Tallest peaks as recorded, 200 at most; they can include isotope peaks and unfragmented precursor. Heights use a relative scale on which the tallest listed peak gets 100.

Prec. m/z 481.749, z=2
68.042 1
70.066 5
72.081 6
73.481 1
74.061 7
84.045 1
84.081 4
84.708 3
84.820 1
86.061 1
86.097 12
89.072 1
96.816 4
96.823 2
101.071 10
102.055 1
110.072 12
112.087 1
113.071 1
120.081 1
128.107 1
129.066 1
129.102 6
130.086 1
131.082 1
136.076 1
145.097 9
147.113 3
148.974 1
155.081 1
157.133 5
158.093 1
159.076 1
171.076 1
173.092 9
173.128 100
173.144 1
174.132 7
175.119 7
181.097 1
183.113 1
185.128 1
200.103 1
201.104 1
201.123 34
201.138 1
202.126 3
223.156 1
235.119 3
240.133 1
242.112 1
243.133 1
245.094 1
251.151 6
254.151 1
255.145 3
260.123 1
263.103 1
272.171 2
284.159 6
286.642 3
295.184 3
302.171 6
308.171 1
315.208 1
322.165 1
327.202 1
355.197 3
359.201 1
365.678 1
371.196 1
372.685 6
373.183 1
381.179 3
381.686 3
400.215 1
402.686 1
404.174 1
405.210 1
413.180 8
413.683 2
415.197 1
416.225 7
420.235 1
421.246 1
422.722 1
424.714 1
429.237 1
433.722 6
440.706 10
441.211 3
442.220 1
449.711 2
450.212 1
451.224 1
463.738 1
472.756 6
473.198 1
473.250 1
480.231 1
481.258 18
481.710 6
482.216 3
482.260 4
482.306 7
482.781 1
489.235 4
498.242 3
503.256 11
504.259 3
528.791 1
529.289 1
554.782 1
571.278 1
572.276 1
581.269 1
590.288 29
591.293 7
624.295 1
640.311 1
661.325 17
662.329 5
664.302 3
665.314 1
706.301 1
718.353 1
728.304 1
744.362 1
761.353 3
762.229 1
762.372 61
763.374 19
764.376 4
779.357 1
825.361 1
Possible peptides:
1. TVTASSGSPR: 99%
Order not shown by the fragments: T1-V2
Peak labels: 175.119 (y1), 272.171 (y2), 359.201 (y3), 416.225 (y4), 503.256 (y5), 590.288 (y6), 661.325 (y7), 762.372 (y8), 381.686 (y8^2), 201.123 (b2), 302.171 (b3), 158.093 (y1-NH3), 255.145 (y2-NH3), 286.642 (y6-H2O^2), 744.362 (y8-H2O), 372.685 (y8-H2O^2), 183.113 (b2-H2O), 284.159 (b3-H2O), 355.197 (b4-H2O), 74.061 (a1), 173.128 (a2), 131.082 (int AS-CO), 145.097 (int TA-CO), 155.081 (int TA-H2O), 159.076 (int AS), 173.092 (int TA), 242.112 (int GSP), 260.123 (int TAS), 70.066 (immonium P), 72.081 (immonium V), 112.087 (immonium R-NH3), 174.132 (a2 M+1), 202.126 (b2 M+1), 504.259 (y5 M+1), 591.293 (y6 M+1), 662.329 (y7 M+1), 763.374 (y8 M+1), 764.376 (y8 M+2)

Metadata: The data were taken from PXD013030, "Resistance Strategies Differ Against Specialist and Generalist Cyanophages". The sample: organism: Synechococcus; treatment: cyanophage infection. Protease: trypsin. The peptide ions were fragmented by HCD; the mass spectrometer was Q Exactive.